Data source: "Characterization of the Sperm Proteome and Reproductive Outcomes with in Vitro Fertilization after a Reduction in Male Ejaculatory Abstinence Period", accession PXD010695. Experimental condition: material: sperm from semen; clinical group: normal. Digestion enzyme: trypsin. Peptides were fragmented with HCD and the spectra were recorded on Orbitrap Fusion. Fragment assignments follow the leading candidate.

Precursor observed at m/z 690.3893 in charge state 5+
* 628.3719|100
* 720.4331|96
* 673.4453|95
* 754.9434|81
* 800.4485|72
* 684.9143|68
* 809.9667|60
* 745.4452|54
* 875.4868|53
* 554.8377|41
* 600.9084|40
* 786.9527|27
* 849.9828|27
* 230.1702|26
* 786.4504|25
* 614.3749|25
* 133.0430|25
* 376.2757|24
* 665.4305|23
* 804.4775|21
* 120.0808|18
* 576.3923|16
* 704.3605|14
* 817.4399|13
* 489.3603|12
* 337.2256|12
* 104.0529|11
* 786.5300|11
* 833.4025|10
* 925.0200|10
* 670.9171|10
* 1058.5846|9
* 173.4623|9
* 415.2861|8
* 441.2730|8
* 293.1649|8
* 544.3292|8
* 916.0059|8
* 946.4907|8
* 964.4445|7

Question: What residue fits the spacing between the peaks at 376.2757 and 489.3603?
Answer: The difference is 113.0846, which corresponds to leucine or isoleucine (L/I), residue mass 113.0841.

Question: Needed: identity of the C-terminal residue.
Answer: Lysine (K)

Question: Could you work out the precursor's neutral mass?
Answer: 3446.910 Da. Working: subtract the proton mass 1.00728 from the m/z, then multiply by 5.

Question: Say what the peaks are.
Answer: {"imm(M)": 104.0529, "imm(F)": 120.0808, "imm(C(cam))": 133.0430, "whole tag": 230.1702, "y4^2+": 337.2256, "y1": 376.2757, "int. GK(+229.16)": 415.2861, "b6^2+": 441.2730, "y2": 489.3603, "int. EGK(+229.16)": 544.3292, "b8^2+": 554.8377, "y3": 576.3923, "y7^2+": 600.9084, "b9^2+": 628.3719, "y8^2+": 665.4305, "y4": 673.4453, "b10^2+": 684.9143, "int. C(+57.02)EGK(+229.16)": 704.3605, "b11^2+": 720.4331, "y9^2+": 745.4452, "y5": 786.5300, "b12^2+": 800.4485, "y10^2+": 809.9667, "b13^2+": 849.9828, "y11^2+": 875.4868, "y12^2+": 925.0200}

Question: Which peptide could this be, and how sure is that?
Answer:
* (+229.16)-LVRPADINFLAC(+57.02)VMEC(+57.02)EGK(+229.16)LPSLK(+229.16)	very strong, 99%